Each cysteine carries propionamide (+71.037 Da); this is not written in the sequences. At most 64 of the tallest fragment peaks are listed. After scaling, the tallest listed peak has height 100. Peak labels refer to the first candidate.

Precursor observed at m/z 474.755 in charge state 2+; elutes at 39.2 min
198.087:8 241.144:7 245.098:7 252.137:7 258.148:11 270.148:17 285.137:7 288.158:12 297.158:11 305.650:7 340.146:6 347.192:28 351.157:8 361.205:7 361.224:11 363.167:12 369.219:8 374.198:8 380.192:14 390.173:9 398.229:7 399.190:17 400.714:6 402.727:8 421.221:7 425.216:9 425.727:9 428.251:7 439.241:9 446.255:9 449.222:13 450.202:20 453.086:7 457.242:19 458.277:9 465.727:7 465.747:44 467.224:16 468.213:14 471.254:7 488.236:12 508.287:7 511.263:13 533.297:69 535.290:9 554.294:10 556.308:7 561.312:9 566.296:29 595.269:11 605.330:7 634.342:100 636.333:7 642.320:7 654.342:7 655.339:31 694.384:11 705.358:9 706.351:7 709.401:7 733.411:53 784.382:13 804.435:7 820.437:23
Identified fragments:
y3 +AEK	347.192
y4 +V	446.255
y5 +S	533.297
y6 +T	634.342
y7 +V	733.411
y8 +S	820.437
y2-H2O	258.148
y4-H2O	428.251
b2-H2O	198.087
b3-H2O	297.158
b4-NH3	399.190
b7-H2O	655.339
b8-H2O	784.382
prec-H2O++	465.747
internal SVT	288.158
Rank 1: QSVTSVAEK
Estimated probability: 0.99
Calculated monoisotopic mass: 947.4924 Da
Backbone bonds with an ion: 6 of 8
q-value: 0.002
Species: Homo sapiens
Order not fixed by the main ion series: A7-K9

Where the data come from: Species of origin: Homo sapiens. Sample conditions: material: cerebral cortex; clinical group: Alzheimer disease; extract: sarkosyl-insoluble fraction. Enzymatic digestion was performed using trypsin. Which instrument? timsTOF Pro.